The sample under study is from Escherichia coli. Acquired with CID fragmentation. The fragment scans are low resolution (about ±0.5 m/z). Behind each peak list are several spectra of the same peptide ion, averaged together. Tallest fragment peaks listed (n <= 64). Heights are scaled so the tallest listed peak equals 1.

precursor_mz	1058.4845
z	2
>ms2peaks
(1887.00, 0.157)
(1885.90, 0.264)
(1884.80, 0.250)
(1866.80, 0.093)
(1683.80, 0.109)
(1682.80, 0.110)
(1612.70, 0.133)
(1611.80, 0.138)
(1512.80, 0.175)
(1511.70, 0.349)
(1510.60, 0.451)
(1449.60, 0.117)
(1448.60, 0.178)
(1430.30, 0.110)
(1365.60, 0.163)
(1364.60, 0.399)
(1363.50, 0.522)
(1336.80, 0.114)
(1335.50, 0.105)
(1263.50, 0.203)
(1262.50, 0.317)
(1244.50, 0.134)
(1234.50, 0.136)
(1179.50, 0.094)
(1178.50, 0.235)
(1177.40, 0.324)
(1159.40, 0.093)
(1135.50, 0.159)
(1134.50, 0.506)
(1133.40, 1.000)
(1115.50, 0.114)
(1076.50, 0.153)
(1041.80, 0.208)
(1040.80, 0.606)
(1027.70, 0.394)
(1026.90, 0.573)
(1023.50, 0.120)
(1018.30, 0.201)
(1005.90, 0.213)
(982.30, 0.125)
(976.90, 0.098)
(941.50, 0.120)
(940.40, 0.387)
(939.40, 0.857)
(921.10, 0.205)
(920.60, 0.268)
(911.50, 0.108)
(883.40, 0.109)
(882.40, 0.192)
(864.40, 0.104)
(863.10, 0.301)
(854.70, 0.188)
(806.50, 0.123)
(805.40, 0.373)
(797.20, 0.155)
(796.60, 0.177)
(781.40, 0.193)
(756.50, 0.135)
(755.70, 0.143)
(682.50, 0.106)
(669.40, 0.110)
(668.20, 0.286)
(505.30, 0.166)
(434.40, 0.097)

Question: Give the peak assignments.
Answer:
y5: 505.30
y6: 668.20
y13(2+): 682.50
y14(2+): 755.70
y7: 781.40
y15(2+): 805.40
y16(2+): 863.10
y8-18: 864.40
y8: 882.40
y8 iso1: 883.40
y17-18(2+): 911.50
y17(2+): 920.60
y9: 939.40
y9 iso1: 940.40
y18(2+): 976.90
y10: 1076.50
y11-18: 1115.50
y11: 1133.40
y11 iso1: 1134.50
b10-18: 1159.40
b10: 1177.40
b10 iso1: 1178.50
b11: 1234.50
y12-18: 1244.50
y12: 1262.50
y12 iso1: 1263.50
b12: 1335.50
y13: 1363.50
y13 iso1: 1364.60
b13: 1448.60
b13 iso1: 1449.60
y14: 1510.60
y14 iso1: 1511.70
b15: 1682.80
b15 iso1: 1683.80
b17-18: 1866.80
b17: 1884.80
b17 iso1: 1885.90

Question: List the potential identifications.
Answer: YIDDVFTEGHGTLYASDGR (prob. 99%)

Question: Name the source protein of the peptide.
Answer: NADPH:quinone oxidoreductase MdaB (mdaB, P0AEY5), residues 81 to 99.

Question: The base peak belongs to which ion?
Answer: The peak at m/z 1133.40 is y11: the last 11 residues (GHGTLYASDGR), charge 1+.

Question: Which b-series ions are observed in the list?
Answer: b10, b11, b12, b13, b15 and b17.

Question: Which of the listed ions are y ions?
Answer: y5, y6, y7, y8, y9, y10, y11, y12, y13, y14, y15, y16, y17 and y18.